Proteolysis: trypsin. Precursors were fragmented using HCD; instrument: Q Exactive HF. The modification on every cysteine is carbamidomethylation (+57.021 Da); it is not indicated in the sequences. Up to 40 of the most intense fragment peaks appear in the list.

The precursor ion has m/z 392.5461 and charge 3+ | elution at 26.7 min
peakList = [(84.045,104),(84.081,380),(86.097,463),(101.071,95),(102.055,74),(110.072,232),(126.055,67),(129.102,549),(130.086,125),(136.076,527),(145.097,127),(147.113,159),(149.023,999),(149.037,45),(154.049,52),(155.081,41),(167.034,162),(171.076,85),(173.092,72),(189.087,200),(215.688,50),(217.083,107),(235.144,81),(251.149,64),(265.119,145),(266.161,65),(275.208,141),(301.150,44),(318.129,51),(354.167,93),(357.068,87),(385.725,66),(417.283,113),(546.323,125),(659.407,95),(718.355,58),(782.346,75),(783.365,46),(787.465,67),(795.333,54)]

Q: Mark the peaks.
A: 147.113 is y1 +K, 275.208 is y2 +K, 417.283 is y4 +AA, 546.323 is y5 +E, 659.407 is y6 +I, 787.465 is y7 +Q, 217.083 is b2 +SE, 318.129 is b3 +T, 129.102 is y1-H2O, 130.086 is y1-NH3, 385.725 is y7-NH3(2+), 189.087 is a2, 301.150 is int TAQ, 84.045 is immonium E-H2O, 84.081 is immonium K-NH3, 86.097 is immonium L/I, 101.071 is immonium Q, 102.055 is immonium E

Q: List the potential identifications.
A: SETAQIEAAKK
Match confidence: 0.99
Competing matches: none found

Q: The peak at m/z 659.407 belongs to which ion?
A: The identity of the m/z 659.407 peak is y6: the last 6 residues (IEAAKK), charge 1+.